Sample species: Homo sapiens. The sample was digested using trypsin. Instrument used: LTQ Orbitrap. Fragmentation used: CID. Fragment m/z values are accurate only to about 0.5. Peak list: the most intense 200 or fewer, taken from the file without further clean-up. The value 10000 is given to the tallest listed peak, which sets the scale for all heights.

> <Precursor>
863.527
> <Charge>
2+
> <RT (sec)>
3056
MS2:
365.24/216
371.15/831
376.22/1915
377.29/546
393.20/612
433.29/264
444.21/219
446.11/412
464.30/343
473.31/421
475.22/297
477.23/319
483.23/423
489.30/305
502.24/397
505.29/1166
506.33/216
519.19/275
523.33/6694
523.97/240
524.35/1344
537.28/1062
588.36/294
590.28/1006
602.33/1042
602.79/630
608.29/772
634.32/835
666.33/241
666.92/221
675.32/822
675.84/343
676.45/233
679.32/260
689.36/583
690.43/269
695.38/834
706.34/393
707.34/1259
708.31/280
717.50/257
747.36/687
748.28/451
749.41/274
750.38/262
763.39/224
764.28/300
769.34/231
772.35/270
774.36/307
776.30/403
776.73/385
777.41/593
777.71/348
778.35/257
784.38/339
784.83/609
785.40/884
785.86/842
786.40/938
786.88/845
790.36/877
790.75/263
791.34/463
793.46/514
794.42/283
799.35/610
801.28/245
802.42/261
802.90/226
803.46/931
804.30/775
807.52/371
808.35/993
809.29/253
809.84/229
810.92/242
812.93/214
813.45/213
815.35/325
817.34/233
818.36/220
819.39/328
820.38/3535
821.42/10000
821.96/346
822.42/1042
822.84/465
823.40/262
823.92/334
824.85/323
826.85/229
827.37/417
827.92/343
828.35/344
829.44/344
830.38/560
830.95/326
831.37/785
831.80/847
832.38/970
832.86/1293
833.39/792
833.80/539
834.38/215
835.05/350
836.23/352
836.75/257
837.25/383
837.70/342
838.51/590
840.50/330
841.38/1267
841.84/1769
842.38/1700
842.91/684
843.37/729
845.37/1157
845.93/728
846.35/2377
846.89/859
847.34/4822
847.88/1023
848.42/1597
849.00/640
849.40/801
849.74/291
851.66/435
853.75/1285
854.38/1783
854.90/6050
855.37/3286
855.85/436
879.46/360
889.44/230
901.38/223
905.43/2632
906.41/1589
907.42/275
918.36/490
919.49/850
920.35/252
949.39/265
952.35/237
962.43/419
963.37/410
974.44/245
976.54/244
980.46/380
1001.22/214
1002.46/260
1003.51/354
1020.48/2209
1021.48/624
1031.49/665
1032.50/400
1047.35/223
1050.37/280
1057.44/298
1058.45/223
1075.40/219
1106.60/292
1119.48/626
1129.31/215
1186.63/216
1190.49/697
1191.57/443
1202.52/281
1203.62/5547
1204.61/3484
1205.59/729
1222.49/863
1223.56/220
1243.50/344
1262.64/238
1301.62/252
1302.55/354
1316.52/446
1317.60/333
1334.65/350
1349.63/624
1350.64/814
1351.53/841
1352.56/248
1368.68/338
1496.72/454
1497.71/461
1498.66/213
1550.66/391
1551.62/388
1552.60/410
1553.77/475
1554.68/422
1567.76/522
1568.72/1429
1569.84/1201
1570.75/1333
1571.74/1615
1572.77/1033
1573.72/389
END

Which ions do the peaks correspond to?
376.22,y1 +K(+229.16)
523.33,y2 +F
695.38,y4 +GD
808.35,y5 +I
905.43,y6 +P
675.32,y8++ +SK(+229.16)
821.42,b3 +(+229.16)-FSK(+229.16)
1031.49,b5 +PI
1203.62,b7 +GD
602.33,b7++
1350.64,b8 +F
505.29,y2-H2O
790.36,y5-H2O
803.46,b3-H2O
1186.63,b7-NH3
793.46,a3
854.90,prec-H2O++
855.37,prec-NH3++
809.29,y5 isotope
906.41,y6 isotope
1032.50,b5 isotope
1204.61,b7 isotope
1351.53,b8 isotope

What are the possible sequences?
(+229.16)-FSK(+229.16)PIGDFK(+229.16), very strong

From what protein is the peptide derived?
Nuclear pore complex protein Nup153 (NUP153, P49790), residues 952 to 960.